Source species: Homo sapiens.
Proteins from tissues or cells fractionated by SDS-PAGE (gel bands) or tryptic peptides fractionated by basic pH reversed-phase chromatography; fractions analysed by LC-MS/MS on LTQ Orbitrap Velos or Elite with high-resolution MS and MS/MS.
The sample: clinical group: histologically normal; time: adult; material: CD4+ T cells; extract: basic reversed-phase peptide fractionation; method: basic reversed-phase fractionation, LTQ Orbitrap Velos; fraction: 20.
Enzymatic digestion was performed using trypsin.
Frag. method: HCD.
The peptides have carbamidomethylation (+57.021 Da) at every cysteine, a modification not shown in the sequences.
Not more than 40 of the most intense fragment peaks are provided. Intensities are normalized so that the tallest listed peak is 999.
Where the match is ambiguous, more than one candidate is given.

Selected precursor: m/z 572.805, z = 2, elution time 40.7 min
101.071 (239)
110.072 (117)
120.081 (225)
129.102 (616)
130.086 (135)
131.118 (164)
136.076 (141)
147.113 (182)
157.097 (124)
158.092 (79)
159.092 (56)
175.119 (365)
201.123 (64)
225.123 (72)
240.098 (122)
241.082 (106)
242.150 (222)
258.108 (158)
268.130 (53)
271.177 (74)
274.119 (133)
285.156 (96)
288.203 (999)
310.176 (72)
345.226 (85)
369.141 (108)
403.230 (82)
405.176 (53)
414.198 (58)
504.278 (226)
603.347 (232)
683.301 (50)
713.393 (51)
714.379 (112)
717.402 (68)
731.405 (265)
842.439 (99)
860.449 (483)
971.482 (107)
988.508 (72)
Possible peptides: {"(+43.01)-LQEQVTDLR": "99%"}
Chemical formula: C47H81N15O18
Calculated monoisotopic mass: 1143.5884 Da
Protein match: Nucleoprotein TPR (TPR, P12270)
Taxon: Homo sapiens
Precursor neutral mass: 1143.595 Da
Residues the ladder does not order: none
What each peak is: 101.071 -> imm. Q | 129.102 -> a1 | 157.097 -> b1 | 158.092 -> y1-NH3 | 175.119 -> y1 | 201.123 -> internal-VT | 240.098 -> internal-QE-H2O | 258.108 -> internal-QE | 268.130 -> b2-NH3 | 271.177 -> y2-NH3 | 285.156 -> b2 | 288.203 -> y2 | 403.230 -> y3 | 414.198 -> b3 | 504.278 -> y4 | 603.347 -> y5 | 713.393 -> y6-H2O | 714.379 -> y6-NH3 | 731.405 -> y6 | 842.439 -> y7-H2O | 860.449 -> y7 | 971.482 -> y8-NH3 | 988.508 -> y8